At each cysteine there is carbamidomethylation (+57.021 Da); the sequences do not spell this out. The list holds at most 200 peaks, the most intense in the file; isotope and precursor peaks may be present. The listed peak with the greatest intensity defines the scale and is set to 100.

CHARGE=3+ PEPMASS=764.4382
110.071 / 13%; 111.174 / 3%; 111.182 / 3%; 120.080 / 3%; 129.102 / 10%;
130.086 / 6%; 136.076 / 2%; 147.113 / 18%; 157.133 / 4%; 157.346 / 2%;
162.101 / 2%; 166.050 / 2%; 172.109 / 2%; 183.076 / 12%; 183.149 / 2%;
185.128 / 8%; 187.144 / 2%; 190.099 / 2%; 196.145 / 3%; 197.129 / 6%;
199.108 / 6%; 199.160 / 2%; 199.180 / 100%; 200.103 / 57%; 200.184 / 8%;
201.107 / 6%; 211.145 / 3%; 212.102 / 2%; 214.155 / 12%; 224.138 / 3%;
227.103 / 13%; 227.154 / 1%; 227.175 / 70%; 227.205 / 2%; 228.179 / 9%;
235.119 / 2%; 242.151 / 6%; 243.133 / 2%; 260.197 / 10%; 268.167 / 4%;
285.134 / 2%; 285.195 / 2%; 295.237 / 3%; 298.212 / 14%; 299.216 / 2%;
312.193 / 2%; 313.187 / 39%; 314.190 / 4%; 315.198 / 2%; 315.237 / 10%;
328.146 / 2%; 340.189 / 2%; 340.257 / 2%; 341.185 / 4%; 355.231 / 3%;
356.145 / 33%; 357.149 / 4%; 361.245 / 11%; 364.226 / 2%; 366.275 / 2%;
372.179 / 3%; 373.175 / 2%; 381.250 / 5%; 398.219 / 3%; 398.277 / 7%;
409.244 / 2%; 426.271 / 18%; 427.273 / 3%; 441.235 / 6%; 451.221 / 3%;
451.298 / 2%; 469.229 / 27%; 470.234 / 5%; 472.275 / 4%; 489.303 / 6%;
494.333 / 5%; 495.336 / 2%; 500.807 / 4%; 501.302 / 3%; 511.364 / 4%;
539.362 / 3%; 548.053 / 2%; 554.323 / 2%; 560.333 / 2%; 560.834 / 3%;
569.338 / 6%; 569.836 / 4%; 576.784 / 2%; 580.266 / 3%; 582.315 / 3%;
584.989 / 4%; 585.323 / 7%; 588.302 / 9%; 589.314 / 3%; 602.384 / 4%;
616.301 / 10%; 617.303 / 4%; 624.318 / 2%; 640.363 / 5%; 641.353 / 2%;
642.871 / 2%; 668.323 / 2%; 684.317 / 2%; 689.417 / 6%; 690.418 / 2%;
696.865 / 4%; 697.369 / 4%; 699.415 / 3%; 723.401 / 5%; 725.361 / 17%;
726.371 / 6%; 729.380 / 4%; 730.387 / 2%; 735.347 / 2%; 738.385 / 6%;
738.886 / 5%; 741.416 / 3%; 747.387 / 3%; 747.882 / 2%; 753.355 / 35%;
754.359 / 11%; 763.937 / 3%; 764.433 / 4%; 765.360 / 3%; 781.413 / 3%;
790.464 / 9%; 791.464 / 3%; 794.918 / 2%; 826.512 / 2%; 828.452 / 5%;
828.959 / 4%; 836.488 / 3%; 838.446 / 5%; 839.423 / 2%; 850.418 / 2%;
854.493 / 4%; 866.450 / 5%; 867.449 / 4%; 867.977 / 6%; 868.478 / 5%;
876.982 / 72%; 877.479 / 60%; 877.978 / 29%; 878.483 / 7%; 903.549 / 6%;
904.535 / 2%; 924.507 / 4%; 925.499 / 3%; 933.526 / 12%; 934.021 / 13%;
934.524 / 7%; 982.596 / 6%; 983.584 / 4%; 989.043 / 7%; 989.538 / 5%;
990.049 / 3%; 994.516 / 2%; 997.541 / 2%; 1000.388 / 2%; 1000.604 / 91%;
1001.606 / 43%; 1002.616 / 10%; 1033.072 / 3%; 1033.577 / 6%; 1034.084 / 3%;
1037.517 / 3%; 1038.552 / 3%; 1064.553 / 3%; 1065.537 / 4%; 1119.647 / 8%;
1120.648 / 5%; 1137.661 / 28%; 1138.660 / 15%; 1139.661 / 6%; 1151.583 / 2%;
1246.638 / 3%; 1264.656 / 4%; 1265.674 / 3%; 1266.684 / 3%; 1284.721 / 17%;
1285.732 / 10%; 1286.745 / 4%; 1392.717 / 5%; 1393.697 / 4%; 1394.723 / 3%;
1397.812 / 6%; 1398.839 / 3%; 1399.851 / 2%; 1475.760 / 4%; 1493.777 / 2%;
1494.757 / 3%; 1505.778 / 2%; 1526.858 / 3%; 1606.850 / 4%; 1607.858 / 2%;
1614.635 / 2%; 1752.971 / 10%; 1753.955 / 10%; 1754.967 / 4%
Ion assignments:
y1 147.11
y2 260.20
y3 361.25
y4 489.30
y5 602.38
y6 689.42
y7 790.46
y8 903.55
y9 1000.60
y9++ 500.81
y10 1137.66
y10++ 569.34
y11 1284.72
y11++ 642.87
y12 1397.81
y12++ 699.42
y13 1526.86
y14++ 828.45
y15 1752.97
y15++ 876.98
y16++ 933.53
y17++ 997.54
y18++ 1033.07
b2 227.18
b3 298.21
b4 426.27
b5 539.36
y1-H2O 129.10
y1-NH3 130.09
y4-NH3 472.28
y9-H2O 982.60
y9-NH3 983.58
y10-H2O 1119.65
y10-H2O++ 560.33
y15-H2O++ 867.98
y16-H2O++ 924.51
y17-NH3++ 989.04
b4-NH3 409.24
a2 199.18
a4 398.28
a5 511.36
p+++ 764.43
internal-LA-CO 157.13
internal-AQ-CO 172.11
internal-LP-CO 183.15
internal-LA 185.13
internal-PE-CO 199.11
internal-AQ 200.10
internal-LP 211.15
internal-QL-CO 214.16
internal-PE 227.10
internal-HP 235.12
internal-QL 242.15
internal-EL 243.13
internal-FH 285.13
internal-PLT 312.19
internal-LAQ 313.19
internal-LPE 340.19
internal-PEE 356.15
internal-EEL 372.18
internal-LFH 398.22
internal-LPEE 469.23
internal-PEELF 616.30
internal-PLTSLQ 640.36
internal-PEELFH 753.36
immonium H 110.07
immonium F 120.08
a2 13C 200.18
internal-AQ 13C 201.11
b2 13C 228.18
b3 13C 299.22
internal-LAQ 13C 314.19
internal-PEE 13C 357.15
b4 13C 427.27
internal-LPEE 13C 470.23
y10-H2O++ 13C 560.83
y10++ 13C 569.84
internal-PEELF 13C 617.30
y6 13C 690.42
internal-PEELFH 13C 754.36
y7 13C 791.46
y14++ 13C 828.96
y15-H2O++ 13C 868.48
y15++ 13C 877.48
y15++ 13C2 877.98
y15++ 13C3 878.48
y16++ 13C 934.02
y16++ 13C2 934.52
y17-NH3++ 13C 989.54
y17-NH3++ 13C2 990.05
y9 13C 1001.61
y9 13C2 1002.62
y18++ 13C 1033.58
y18++ 13C2 1034.08
y10-H2O 13C 1120.65
y10 13C 1138.66
y10 13C2 1139.66
y11 13C 1285.73
y11 13C2 1286.75
Rank 1: LLAQLPEELFHPLTSLQTLK 99%
Calculated monoisotopic mass: 2290.2937 Da
Precursor mass error: -0.4 ppm
Intensity explained: 78%
Cleavages seen: 18 of 19
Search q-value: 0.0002
Species: Homo sapiens

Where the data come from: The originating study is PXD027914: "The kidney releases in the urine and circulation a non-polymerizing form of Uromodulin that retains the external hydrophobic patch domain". Source organism: Homo sapiens. The sample was digested using trypsin. The fragmentation method was HCD.